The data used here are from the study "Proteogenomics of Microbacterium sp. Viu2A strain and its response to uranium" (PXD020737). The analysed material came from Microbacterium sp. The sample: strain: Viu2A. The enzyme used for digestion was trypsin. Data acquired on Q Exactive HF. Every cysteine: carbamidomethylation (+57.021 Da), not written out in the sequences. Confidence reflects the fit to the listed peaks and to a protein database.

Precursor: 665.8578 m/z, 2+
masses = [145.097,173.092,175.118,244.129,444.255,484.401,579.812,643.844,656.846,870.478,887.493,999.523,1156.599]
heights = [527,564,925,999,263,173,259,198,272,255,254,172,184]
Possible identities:
* TAAAEGTVGELRR [high]
Modified residues: none; Elemental formula: C54H95N19O20; Error: +0.7 ppm; Backbone bonds with an ion: 4 of 12; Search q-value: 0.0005; Precursor neutral mass: 1329.701 Da
Labelled peaks:
a2	145.097
b2	173.092
y1	175.118
b3	244.129
y8 2+	444.255
y11 2+	579.812
parent-H2O 2+	656.846
y8-NH3	870.478
y8	887.493
y9-NH3	999.523
b12	1156.599